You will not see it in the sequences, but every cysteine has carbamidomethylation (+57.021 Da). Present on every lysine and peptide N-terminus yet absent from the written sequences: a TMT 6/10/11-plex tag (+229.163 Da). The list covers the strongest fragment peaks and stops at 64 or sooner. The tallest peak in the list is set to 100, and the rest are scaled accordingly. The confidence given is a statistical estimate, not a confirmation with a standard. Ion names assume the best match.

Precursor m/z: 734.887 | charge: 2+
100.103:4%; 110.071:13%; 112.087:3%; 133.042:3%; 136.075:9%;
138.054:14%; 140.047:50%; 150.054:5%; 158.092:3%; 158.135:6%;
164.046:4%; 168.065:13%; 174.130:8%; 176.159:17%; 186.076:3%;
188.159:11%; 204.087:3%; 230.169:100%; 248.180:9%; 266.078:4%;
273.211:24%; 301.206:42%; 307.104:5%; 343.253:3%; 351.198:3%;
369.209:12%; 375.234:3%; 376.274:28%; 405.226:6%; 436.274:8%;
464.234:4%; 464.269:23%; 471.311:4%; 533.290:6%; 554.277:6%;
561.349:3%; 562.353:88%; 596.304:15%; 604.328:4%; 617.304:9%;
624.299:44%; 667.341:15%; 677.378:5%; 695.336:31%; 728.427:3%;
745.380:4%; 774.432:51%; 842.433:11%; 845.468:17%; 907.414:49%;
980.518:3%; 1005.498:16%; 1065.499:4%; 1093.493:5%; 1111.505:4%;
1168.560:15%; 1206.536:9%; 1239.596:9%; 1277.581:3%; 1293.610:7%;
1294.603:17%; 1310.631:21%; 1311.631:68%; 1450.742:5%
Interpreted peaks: 133.042 -> imm(C(cam)) | 136.075 -> imm(Y) | 230.169 -> cleaved tag | 273.211 -> a1 | 301.206 -> b1 | 376.274 -> y1 | 436.274 -> a2 | 464.269 -> b2 | 562.353 -> y2 | 596.304 -> a3 | 624.299 -> b3 | 667.341 -> a4 | 677.378 -> y3 | 695.336 -> b4 | 774.432 -> y4 | 845.468 -> y5 | 907.414 -> b6 | 1005.498 -> y6 | 1065.499 -> a7 | 1093.493 -> b7 | 1168.560 -> y7
Peptide candidates: {"AYCAPDWK": 0.99}
PTMs: only the fixed ones
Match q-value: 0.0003
Source protein: EGF-like domain-containing protein (NEMVEDRAFT_v1g240820, A7RUQ1)
Residues: 201-208
Protein's organism: Nematostella vectensis

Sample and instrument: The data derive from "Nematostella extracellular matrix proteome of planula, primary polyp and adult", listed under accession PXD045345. Species: Nematostella vectensis. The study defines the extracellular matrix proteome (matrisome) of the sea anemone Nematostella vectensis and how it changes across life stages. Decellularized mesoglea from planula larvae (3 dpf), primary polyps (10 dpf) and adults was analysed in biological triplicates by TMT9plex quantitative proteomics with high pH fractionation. Digestion was done with trypsin. Instrument used: Q Exactive.